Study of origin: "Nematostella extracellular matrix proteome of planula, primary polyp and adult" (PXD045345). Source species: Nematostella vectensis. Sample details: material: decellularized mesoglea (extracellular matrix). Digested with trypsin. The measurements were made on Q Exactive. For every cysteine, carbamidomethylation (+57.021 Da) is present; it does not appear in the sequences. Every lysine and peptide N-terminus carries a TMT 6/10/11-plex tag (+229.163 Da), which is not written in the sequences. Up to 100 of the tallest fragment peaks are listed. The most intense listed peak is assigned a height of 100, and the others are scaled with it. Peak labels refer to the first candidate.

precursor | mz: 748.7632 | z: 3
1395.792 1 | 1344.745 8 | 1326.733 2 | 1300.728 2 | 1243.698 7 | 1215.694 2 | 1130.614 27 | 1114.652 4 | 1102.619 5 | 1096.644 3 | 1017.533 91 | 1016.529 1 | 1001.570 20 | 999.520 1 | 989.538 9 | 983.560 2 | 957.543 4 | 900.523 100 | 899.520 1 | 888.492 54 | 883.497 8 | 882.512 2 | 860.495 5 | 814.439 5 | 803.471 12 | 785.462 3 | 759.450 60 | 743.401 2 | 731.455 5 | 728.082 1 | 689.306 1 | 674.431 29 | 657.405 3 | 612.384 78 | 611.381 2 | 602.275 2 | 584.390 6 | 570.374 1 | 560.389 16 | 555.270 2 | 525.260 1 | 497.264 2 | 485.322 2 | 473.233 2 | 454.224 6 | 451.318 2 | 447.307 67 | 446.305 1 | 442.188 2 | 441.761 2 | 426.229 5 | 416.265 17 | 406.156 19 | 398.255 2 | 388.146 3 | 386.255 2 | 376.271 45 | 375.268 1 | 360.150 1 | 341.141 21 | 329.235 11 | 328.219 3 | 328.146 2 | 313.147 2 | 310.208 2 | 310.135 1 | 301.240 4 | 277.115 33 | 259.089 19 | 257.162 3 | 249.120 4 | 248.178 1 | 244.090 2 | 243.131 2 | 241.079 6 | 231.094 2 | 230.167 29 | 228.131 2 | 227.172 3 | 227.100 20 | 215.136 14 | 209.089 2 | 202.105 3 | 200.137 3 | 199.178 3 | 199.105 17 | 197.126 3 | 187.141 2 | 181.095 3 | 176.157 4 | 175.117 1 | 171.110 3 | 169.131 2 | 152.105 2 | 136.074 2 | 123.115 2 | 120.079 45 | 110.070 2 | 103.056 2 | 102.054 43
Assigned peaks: {"y1+": 376.271, "y2+": 447.307, "y3+": 560.389, "y4+": 674.431, "y5+": 803.471, "y6+": 900.523, "y7+": 1001.570, "y8+": 1114.652, "b1+": 329.235, "b2+": 416.265, "b4+": 612.384, "b5+": 759.450, "b6+": 888.492, "b7+": 1017.533, "b8+": 1130.614, "b9+": 1243.698, "b10+": 1344.745, "y4-NH3+": 657.405, "y5-H2O+": 785.462, "y6-H2O+": 882.512, "y6-NH3+": 883.497, "y6-H2O++": 441.761, "y7-H2O+": 983.560, "y8-H2O+": 1096.644, "b2-H2O+": 398.255, "b7-H2O+": 999.520, "b10-H2O+": 1326.733, "a1+": 301.240, "a3+": 485.322, "a4+": 584.390, "a5+": 731.455, "a6+": 860.495, "a7+": 989.538, "a8+": 1102.619, "int. PV-CO": 169.131, "int. TP-CO": 171.110, "int. TP-H2O": 181.095, "int. LT-CO": 187.141, "int. PV": 197.126, "int. TP": 199.105, "int. LL-CO": 199.178, "int. NL-CO": 200.137, "int. PE-H2O": 209.089, "int. LT": 215.136, "int. PE": 227.100, "int. LL": 227.172, "int. NL": 228.131, "int. EE-CO": 231.094, "int. EE-H2O": 241.079, "int. EL": 243.131, "int. EN": 244.090, "int. FE-CO": 249.120, "int. EE": 259.089, "int. FE": 277.115, "int. TPE-H2O": 310.135, "int. LLT-H2O": 310.208, "int. TPE": 328.146, "int. LLT": 328.219, "int. PEN": 341.141, "int. FEE-H2O": 388.146, "int. FEE": 406.156, "int. TPEN": 442.188, "int. PENL": 454.224, "int. PVFE": 473.233, "int. PENLA": 525.260, "int. PVFEE": 602.275, "Imm-E": 102.054, "Imm-F": 120.079, "whole tag": 230.167, "Imm-E isotope": 103.056}
Likeliest peptide: VSPVFEELLTPENLAK [confident]
Chemical formula: C98[13C]8H172N20[15N]2O30 | Calculated mass: 2243.2819 Da | Mass error: -6.3 ppm | Matched intensity: 94% | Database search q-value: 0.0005 | Source protein: G-protein coupled receptors family 1 profile domain-containing protein (NEMVEDRAFT_v1g221088, A7T1W3) | Measured neutral mass: 2243.268 Da | Stretches of unproven order: P3-V4